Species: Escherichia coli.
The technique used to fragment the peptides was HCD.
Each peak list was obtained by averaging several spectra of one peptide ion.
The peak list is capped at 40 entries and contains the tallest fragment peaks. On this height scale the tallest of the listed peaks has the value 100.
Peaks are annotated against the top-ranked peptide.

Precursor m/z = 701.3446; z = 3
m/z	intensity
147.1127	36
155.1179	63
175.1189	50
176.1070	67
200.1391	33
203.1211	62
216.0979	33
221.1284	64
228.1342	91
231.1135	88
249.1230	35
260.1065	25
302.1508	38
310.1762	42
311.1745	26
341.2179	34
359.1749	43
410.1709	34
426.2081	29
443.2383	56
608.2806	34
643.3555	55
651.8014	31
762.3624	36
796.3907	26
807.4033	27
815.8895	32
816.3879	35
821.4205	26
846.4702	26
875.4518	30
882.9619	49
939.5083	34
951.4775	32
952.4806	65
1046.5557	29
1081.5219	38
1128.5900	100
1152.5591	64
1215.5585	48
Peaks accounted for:
* 175.1189 = y1
* 203.1211 = y3++
* 231.1135 = b2
* 302.1508 = y5-H2O++
* 359.1749 = b3
* 608.2806 = y10++
* 651.8014 = y11++
* 815.8895 = y14++
* 816.3879 = y14++ 13C
* 821.4205 = y7
* 1215.5585 = y10
Proposed sequence: VMQISQLSPC(cam)HTVESMVR 0.90
Chemical formula: C87H148N26O28S3 | Explained intensity: 28% | Cleavages seen: 8 of 17 | Protein match: Cell division inhibitor SulA (sulA, P0AFZ5) | Protein positions: 88-105 | Order taken from the database: V1-M2, S5-L7, P9-H11, T12-S15, M16-V17